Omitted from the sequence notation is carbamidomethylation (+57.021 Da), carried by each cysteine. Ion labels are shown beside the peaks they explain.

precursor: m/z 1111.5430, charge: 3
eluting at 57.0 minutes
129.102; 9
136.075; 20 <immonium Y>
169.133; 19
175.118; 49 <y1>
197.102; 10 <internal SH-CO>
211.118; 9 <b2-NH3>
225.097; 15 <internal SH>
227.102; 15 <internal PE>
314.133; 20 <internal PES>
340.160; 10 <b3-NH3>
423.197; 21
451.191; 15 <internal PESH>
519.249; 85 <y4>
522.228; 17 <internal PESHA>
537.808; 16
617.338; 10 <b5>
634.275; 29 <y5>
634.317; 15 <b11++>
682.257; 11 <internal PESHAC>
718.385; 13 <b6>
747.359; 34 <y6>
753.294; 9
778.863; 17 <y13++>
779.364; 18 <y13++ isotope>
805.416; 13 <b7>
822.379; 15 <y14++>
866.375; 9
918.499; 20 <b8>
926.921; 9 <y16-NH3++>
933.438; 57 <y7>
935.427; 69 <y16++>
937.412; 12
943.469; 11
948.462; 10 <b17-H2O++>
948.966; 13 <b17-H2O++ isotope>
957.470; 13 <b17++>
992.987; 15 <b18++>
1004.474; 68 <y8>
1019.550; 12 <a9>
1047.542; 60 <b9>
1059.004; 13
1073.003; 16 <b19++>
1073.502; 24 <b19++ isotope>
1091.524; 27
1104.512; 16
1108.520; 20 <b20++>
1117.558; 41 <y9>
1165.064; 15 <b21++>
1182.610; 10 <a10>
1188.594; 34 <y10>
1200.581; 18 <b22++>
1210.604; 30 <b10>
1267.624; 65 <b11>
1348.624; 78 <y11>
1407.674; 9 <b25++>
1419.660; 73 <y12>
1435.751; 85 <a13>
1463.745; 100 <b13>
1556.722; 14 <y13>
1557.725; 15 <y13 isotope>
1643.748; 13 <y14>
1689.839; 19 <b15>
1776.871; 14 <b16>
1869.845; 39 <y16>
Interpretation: AREIFTSLEYGPVPESHACALAWLDTQDR
Confidence: 0.99
Modified residues: only the fixed ones
Chemical formula: C147H222N40O47S
Theoretical neutral mass: 3331.5932 Da
Mass error: +4.2 ppm
Intensity explained: 90%
Backbone bonds with an ion: 20 of 28
Source protein: Aldehyde dehydrogenase family 16 member A1 (ALDH16A1, Q8IZ83)
Species: Homo sapiens
Measured neutral mass: 3331.607 Da
Stretches of unproven order: A1-F5, P12-V13, P14-E15, T26-D28

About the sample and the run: The sample was sourced from Homo sapiens. Recorded for this sample: clinical group: histologically normal; time: fetal; material: testis; extract: basic reversed-phase peptide fractionation; method: basic reversed-phase fractionation, LTQ Orbitrap Elite; fraction: 24. Digest: trypsin. The method of fragmentation was HCD.